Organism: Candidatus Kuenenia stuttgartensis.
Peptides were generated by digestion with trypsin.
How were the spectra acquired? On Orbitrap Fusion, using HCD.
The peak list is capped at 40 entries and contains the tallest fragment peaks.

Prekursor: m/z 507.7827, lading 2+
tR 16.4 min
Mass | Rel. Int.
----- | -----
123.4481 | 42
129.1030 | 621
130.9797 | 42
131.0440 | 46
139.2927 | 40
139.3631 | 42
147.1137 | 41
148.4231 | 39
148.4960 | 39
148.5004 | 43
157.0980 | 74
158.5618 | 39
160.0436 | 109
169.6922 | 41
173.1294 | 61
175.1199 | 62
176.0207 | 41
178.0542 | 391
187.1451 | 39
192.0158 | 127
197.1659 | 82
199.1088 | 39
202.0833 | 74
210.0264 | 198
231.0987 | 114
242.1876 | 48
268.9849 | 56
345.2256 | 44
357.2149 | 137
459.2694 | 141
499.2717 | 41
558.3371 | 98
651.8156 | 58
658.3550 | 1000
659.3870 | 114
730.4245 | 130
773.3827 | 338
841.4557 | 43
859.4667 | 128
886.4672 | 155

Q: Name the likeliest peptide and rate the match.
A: KIDPSELGR
Posterior probability: 99%

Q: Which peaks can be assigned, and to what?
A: 175.1199 = y1, 242.1876 = b2, 345.2256 = y3, 357.2149 = b3, 499.2717 = precursor-NH3++, 658.3550 = y6, 773.3827 = y7, 886.4672 = y8

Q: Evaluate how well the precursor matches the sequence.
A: Compared with the calculated m/z (507.7826), the error amounts to +0.3 ppm.

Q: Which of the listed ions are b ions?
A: b2 and b3.

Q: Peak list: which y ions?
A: y1, y3, y6, y7 and y8.